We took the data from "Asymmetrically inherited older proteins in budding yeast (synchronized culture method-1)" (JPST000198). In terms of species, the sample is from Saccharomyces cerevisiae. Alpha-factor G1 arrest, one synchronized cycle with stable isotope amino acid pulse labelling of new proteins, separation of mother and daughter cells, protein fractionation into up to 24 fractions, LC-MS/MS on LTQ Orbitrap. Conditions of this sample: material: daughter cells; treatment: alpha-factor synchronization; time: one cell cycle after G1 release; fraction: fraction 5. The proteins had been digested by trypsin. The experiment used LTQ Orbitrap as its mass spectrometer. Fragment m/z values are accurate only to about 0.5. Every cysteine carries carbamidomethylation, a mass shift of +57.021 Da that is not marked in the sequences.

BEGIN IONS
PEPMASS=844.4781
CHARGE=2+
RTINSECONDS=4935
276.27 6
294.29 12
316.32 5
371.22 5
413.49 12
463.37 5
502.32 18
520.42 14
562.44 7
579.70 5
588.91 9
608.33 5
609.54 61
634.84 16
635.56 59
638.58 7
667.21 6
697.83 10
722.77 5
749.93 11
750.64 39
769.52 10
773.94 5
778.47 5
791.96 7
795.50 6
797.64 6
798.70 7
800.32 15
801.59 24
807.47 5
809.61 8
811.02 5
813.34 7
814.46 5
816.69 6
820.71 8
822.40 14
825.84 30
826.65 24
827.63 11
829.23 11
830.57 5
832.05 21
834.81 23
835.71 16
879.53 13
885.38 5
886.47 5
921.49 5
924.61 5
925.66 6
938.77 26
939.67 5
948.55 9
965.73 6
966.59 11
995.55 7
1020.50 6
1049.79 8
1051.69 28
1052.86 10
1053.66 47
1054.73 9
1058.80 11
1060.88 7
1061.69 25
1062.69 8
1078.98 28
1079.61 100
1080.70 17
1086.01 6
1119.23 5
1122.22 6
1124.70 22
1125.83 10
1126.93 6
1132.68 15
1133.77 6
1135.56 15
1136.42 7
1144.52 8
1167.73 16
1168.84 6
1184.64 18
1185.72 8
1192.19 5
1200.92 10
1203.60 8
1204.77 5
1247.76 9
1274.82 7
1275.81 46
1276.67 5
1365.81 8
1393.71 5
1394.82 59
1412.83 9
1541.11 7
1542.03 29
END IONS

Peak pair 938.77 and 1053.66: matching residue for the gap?
The spacing comes out at 114.89. That corresponds to aspartate (D), residue mass 115.03.

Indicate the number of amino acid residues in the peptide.
Peptide length = 14 residues.

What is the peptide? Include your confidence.
R(+6.02)LPFDDESIPVLFK(+6.02), confident

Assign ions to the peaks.
276.27: b2, 413.49: y3, 502.32: b4-H2O, 520.42: b4, 588.91: b10++, 609.54: y5, 635.56: b5, 722.77: y6, 750.64: b6, 809.61: y7, 879.53: b7, 938.77: y8, 939.67: y8 M+1, 948.55: b8-H2O, 966.59: b8, 1051.69: a9, 1053.66: y9, 1054.73: y9 M+1, 1061.69: b9-H2O, 1079.61: b9, 1080.70: b9 M+1, 1247.76: a11, 1275.81: b11, 1276.67: b11 M+1, 1412.83: y12

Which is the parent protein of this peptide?
Carbon catabolite-derepressing protein kinase (SNF1, P06782), residues 249 to 262.

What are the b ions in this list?
b2, b4, b5, b6, b7, b8, b9, b10 and b11.